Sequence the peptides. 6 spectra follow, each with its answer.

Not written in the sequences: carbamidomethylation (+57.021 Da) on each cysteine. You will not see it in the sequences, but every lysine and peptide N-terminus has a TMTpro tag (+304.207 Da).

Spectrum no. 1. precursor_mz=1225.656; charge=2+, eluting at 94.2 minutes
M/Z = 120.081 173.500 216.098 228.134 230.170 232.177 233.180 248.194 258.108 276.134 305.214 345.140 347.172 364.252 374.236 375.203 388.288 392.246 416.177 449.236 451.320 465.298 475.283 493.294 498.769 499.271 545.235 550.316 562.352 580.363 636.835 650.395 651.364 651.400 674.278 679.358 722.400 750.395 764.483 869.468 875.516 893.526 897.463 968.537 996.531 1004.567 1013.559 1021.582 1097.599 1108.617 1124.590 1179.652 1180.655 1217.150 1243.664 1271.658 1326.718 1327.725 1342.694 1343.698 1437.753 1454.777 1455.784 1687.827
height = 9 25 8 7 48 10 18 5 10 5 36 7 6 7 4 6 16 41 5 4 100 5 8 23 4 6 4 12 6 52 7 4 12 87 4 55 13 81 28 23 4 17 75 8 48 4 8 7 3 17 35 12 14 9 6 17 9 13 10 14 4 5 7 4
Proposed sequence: STGEAFVQFASQEIAEK
How sure: very high
Modifications: only the fixed ones | Molecular formula: C97[13C]14H174N22[15N]4O35 | Intensity explained: 85% | Cleavages seen: 16 of 16 | Order taken from the database: none
Fragment ions:
120.081	F immonium
216.098	internal-SQ
228.134	internal-VQ
258.108	internal-QE
276.134	internal-QF
305.214	tag ion
345.140	internal-SQE
347.172	internal-QFA
364.252	a1
375.203	internal-FVQ
392.246	b1
416.177	internal-ASQE
451.320	y1
465.298	a2
475.283	b2-H2O
493.294	b2
550.316	b3
562.352	y2-H2O
580.363	y2
651.364	a4
651.400	y3
679.358	b4
722.400	a5
750.395	b5
764.483	y4
869.468	a6
875.516	y5-H2O
893.526	y5
897.463	b6
968.537	a7
996.531	b7
1004.567	y6-NH3
1021.582	y6
1108.617	y7
1124.590	b8
1179.652	y8
1180.655	y8+i
1217.150	precursor-NH3^2
1243.664	a9
1271.658	b9
1326.718	y9
1327.725	y9+i
1342.694	b10
1343.698	b10+i
1437.753	y10-NH3
1454.777	y10
1455.784	y10+i

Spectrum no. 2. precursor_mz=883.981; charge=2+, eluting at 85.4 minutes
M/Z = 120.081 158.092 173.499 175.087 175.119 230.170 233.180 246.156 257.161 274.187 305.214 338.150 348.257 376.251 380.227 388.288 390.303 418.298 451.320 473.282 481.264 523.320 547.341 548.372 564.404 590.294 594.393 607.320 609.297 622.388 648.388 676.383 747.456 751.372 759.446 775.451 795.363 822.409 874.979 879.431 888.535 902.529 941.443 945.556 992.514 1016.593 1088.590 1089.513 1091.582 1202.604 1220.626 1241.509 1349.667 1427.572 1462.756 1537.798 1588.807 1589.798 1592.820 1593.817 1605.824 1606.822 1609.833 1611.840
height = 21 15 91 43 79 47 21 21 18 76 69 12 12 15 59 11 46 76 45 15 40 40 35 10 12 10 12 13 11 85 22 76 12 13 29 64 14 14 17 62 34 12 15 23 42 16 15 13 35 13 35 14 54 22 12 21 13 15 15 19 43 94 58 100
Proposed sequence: IEEVIGAGSFGEVR
How sure: very high
Modifications: only the fixed ones | Molecular formula: C72[13C]7H128N18[15N]2O25 | Intensity explained: 47% | Cleavages seen: 10 of 13 | From protein: Ephrin type-B receptor 6 (Ephb6, P0C0K7) | Order taken from the database: G8-S9, F10-E12
Fragment ions:
120.081	F immonium
158.092	y1-NH3
175.119	y1
257.161	y2-NH3
274.187	y2
305.214	tag ion
390.303	a1
418.298	b1
547.341	b2
590.294	y5-NH3
607.320	y5
648.388	a3
676.383	b3
747.456	a4
751.372	y7
775.451	b4
822.409	y8
874.979	precursor-H2O^2
879.431	y9
888.535	b5
945.556	b6
992.514	y10
1016.593	b7
1091.582	y11
1202.604	y12-H2O
1220.626	y12
1349.667	y13

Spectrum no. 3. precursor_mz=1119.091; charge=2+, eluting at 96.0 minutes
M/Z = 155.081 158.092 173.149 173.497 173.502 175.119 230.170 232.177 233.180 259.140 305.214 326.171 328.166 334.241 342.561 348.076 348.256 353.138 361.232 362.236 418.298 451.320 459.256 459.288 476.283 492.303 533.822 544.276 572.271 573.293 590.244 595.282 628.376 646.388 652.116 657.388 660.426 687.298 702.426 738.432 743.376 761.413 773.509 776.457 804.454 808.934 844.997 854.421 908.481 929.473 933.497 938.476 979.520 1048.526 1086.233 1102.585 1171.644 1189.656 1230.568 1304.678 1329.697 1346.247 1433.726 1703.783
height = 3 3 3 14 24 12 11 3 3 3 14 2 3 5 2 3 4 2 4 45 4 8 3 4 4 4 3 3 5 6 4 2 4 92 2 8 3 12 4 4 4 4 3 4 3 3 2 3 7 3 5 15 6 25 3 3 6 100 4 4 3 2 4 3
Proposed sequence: GPPTFEDPLAFDGLSLTR
How sure: very high
Modifications: only the fixed ones | Molecular formula: C96[13C]7H158N22[15N]2O31 | Intensity explained: 73% | Cleavages seen: 12 of 17 | From protein: Ecotropic viral integration site 5-like (Evi5l, A0A0G2K1A4) | Order taken from the database: P3-T4, P8-L9, G13-L14, S15-T17
Fragment ions:
158.092	y1-NH3
175.119	y1
259.140	y2-NH3
305.214	tag ion
326.171	internal-DPL
334.241	a1
362.236	b1
459.256	y4-NH3
459.288	b2
476.283	y4
544.276	internal-PLAFD
572.271	internal-PPTFE
590.244	internal-PTFED
628.376	y6-H2O
646.388	y6
657.388	b4
687.298	internal-PPTFED
761.413	y7
776.457	a5
804.454	b5
908.481	y8
929.473	y17-H2O^2
933.497	b6
938.476	y17^2
979.520	y9
1048.526	b7
1171.644	y11-H2O
1189.656	y11
1304.678	y12
1329.697	b10
1433.726	y13

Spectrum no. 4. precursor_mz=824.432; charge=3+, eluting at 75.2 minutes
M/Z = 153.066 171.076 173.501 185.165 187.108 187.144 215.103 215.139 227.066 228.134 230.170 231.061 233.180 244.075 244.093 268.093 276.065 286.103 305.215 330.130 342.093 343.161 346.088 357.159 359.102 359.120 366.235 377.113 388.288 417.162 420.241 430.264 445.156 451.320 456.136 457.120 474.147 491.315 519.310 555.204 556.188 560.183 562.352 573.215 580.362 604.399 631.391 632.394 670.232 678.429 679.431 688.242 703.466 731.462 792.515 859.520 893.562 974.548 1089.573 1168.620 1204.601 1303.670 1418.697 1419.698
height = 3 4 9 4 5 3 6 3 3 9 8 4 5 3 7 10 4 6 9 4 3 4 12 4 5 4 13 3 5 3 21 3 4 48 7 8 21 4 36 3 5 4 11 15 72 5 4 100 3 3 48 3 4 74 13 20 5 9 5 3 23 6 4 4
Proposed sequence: DVIVQDDDVDCTLVEK
How sure: very high
Modifications: only the fixed ones | Molecular formula: C93[13C]14H177N21[15N]4O38S | Intensity explained: 82% | Cleavages seen: 15 of 15 | From protein: Protein kinase C gamma type (Prkcg, P63319) | Order taken from the database: none
Fragment ions:
187.108	internal-DV-CO
187.144	internal-TL-CO
215.103	internal-DV
215.139	internal-TL
228.134	internal-VQ
231.061	internal-DD
244.093	internal-QD
276.065	internal-DC
305.215	tag ion
330.130	internal-DDV
343.161	internal-VQD
346.088	internal-DDD
359.102	internal-DCT-H2O
359.120	internal-QDD
377.113	internal-DCT
420.241	b1
445.156	internal-DDDV
451.320	y1
474.147	internal-QDDD
491.315	a2
519.310	b2
562.352	y2-H2O
580.362	y2
604.399	a3
632.394	b3
679.431	y3
703.466	a4
731.462	b4
792.515	y4
859.520	b5
893.562	y5
974.548	b6
1089.573	b7
1168.620	y7
1204.601	b8
1303.670	b9
1418.697	b10
1419.698	b10+i

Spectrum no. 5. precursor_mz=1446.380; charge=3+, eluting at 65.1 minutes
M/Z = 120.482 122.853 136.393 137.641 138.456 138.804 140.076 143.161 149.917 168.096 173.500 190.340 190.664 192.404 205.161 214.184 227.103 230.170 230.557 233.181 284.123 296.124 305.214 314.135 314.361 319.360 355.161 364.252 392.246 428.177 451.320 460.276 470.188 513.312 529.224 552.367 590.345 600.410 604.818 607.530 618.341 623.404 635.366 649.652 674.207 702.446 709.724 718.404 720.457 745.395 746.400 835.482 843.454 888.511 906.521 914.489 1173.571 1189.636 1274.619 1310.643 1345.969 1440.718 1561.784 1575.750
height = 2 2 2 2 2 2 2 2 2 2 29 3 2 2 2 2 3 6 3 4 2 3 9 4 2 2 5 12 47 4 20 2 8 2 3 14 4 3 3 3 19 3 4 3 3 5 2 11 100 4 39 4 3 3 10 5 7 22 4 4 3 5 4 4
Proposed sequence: SPEQPAGSDTPSELVLSGHGPAAEASGAAGDPADADPATK
How sure: high
Modifications: only the fixed ones | Molecular formula: C171[13C]14H292N46[15N]4O69 | Intensity explained: 77% | Cleavages seen: 14 of 39 | From protein: A-kinase anchor protein 12 (Akap12, Q5QD51) | Order taken from the database: P2-E3, G7-D9, P11-D31, P32-D34
Fragment ions:
227.103	internal-PE
284.123	internal-DPA
296.124	internal-DTP-H2O
305.214	tag ion
314.135	internal-DTP
355.161	internal-PEQ
364.252	a1
392.246	b1
428.177	internal-PAGSD
451.320	y1
470.188	internal-PADAD
529.224	internal-PAGSDT
552.367	y2
590.345	a3
618.341	b3
623.404	y3
702.446	y4-H2O
718.404	a4
720.457	y4
746.400	b4
835.482	y5
843.454	b5
888.511	y6-H2O
906.521	y6
914.489	b6
1173.571	b9
1189.636	y9
1274.619	b10
1310.643	y26-NH3^2
1440.718	precursor-NH3^3

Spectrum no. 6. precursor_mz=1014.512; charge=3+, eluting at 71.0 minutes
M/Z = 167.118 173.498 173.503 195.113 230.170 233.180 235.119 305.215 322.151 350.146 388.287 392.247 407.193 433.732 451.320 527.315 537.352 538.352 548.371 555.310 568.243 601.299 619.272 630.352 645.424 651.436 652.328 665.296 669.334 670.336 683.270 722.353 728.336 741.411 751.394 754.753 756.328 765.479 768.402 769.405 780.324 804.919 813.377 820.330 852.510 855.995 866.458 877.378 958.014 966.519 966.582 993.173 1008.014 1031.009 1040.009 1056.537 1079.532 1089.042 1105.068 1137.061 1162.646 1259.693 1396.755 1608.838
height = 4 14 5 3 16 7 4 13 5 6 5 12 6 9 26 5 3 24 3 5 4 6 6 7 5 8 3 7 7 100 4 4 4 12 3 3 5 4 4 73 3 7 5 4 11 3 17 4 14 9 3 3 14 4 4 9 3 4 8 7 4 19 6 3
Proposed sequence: SYDVPPPPM(+15.99)EPDHPFYSNISK
How sure: very high
Modifications: oxidation on M9 | Molecular formula: C127[13C]14H207N27[15N]4O41S | Intensity explained: 72% | Cleavages seen: 15 of 20 | From protein: Phosphoglycerate mutase 1 (Pgam1, P25113) | Order taken from the database: P7-E10, P11-D12, F15-Y16
Fragment ions:
167.118	internal-PP-CO
195.113	internal-PP
235.119	internal-HP
305.215	tag ion
350.146	internal-PDH
392.247	b1
451.320	y1
527.315	a2
538.352	y2
555.310	b2
568.243	internal-PPPM(+15.99)E
630.352	y8^2
651.436	y3
652.328	b3-H2O
665.296	internal-PPPPM(+15.99)E
670.336	b3
683.270	internal-PPM(+15.99)EPD
722.353	internal-PFYSNI
741.411	a4
751.394	b4-H2O
765.479	y4
769.405	b4
804.919	y11^2
852.510	y5
866.458	b5
993.173	precursor-CH4SO^3
1008.014	y15-CH4SO^2
1031.009	y15-H2O^2
1040.009	y15^2
1079.532	y16-H2O^2
1105.068	y17-CH4SO^2
1137.061	y17^2
1162.646	y7
1259.693	y8
1396.755	y9
1608.838	y11

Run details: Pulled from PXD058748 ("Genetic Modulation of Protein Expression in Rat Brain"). The sample originates from Rattus norvegicus. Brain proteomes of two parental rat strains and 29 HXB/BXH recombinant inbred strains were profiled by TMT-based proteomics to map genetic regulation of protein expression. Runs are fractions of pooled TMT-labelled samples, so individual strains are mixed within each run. Protein digestion was performed with trypsin. Which instrument and fragmentation? Orbitrap Fusion and HCD.